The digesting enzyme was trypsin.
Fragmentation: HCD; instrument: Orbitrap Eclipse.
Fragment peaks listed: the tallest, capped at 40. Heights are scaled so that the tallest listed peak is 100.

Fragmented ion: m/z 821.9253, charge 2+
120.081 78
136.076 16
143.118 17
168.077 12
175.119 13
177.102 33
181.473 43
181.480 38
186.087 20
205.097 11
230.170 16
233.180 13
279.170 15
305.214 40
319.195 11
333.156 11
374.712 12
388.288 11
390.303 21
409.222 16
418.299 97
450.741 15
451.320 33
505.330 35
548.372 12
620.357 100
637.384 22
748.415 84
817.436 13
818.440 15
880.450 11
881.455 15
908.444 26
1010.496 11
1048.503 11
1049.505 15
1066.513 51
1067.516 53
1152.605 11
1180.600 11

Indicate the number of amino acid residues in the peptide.
Peptide length = 12 residues.

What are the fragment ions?
120.081 [imm F], 177.102 [GF-CO internal], 186.087 [QG internal], 205.097 [GF internal], 279.170 [y2], 305.214 [intact tag], 333.156 [QGF internal], 390.303 [a1], 418.299 [b1], 505.330 [b2], 620.357 [b3], 748.415 [b4], 880.450 [a5], 908.444 [b5], 1048.503 [b7-H2O], 1066.513 [b7], 1067.516 [b7 isotope]

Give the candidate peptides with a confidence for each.
- [TMTpro]-LSDQC[Carbamidomethyl]TGLQGFL [99%]